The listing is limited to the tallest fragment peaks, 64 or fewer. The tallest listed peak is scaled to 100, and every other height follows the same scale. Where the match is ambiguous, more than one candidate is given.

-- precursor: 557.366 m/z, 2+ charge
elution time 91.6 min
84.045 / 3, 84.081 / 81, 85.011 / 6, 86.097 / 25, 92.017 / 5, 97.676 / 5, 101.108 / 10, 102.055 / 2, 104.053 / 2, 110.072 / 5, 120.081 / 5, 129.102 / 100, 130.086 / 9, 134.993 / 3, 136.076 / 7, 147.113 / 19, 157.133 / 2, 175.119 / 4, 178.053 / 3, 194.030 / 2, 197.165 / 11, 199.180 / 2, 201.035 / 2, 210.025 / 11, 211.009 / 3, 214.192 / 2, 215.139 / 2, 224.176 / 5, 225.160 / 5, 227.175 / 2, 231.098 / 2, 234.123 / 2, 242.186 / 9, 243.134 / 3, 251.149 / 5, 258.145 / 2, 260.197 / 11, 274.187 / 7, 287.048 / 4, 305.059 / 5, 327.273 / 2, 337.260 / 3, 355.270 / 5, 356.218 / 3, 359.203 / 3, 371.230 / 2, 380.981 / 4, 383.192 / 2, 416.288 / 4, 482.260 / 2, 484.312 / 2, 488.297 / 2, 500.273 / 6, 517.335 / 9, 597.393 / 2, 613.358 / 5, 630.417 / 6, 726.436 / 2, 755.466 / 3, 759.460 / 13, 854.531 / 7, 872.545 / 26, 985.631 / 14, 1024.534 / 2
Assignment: KLIEITGVLK
Certainty: very high
Competing matches: none found
PTMs: none; Elemental formula: C52H96N12O14; Calculated monoisotopic mass: 1112.7169 Da; Backbone bonds with an ion: 9 of 9; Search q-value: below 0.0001; Precursor neutral mass: 1112.717 Da; Residues the ladder does not order: none
Assigned peaks: [(84.045, "E-H2O immonium"), (84.081, "K-NH3 immonium"), (86.097, "L/I immonium"), (101.108, "a1"), (102.055, "E immonium"), (129.102, "y1-H2O"), (130.086, "y1-NH3"), (147.113, "y1"), (214.192, "a2"), (224.176, "b2-H2O"), (225.160, "b2-NH3"), (242.186, "b2"), (258.145, "internal-TGV"), (260.197, "y2"), (327.273, "a3"), (337.260, "b3-H2O"), (355.270, "b3"), (356.218, "internal-LIE"), (371.230, "y7-H2O++"), (416.288, "y4"), (484.312, "b4"), (517.335, "y5"), (597.393, "b5"), (630.417, "y6"), (755.466, "b7"), (759.460, "y7"), (854.531, "b8"), (872.545, "y8"), (985.631, "y9")]

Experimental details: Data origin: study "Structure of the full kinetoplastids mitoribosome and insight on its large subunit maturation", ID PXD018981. Species listed for the study: Leishmania tarentolae and Trypanosoma cruzi cruzi. Peptides were generated by digestion with trypsin. Note that the data were acquired on Q Exactive with HCD fragmentation.